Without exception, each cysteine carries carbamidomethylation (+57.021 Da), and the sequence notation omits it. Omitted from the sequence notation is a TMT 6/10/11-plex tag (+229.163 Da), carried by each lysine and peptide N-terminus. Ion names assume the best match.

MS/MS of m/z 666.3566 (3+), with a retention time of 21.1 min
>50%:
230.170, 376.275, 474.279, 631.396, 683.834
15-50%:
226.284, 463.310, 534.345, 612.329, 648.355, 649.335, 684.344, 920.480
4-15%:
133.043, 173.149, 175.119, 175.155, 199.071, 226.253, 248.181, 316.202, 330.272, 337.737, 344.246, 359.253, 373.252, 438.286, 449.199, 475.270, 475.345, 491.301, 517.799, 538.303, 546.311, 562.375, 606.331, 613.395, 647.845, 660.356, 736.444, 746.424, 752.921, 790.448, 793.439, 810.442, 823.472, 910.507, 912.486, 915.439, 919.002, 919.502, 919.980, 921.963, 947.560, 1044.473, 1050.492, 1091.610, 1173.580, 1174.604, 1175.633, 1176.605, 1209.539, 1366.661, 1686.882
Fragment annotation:
* 376.275 = y1
* 463.310 = y2
* 534.345 = y3
* 631.396 = y4
* 316.202 = y4++
* 746.424 = y5
* 1050.492 = y8
* 337.737 = b2++
* 373.252 = b3++
* 947.560 = b5
* 474.279 = b5++
* 517.799 = b6++
* 1091.610 = b7
* 546.311 = b7++
* 1366.661 = b9
* 683.834 = b9++
* 359.253 = y1-NH3
* 613.395 = y4-H2O
* 660.356 = precursor-H2O+++
* 133.043 = immonium C(cam)
* 230.170 = tag ion
Proposed peptide: KSASDSGCDPASK (confidence 99%)
Calculated monoisotopic mass: 1996.0504 Da | Matched intensity: 56% | Bonds covered: 10 of 12 | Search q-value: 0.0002 | Protein: Lysine-specific demethylase 3B (KDM3B, Q7LBC6) | Order not fixed by the main ion series: K1-S2, S4-D5

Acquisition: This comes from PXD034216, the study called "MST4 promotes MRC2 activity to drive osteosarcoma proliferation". The sample under study is from Homo sapiens. The sample: strain: SaOS-2; material: osteosarcoma cells; tmt mix: MST4 overexpression and empty vector control, three replicates each. The protease used was trypsin. Tandem mass spectra were obtained on Orbitrap Fusion by means of HCD fragmentation.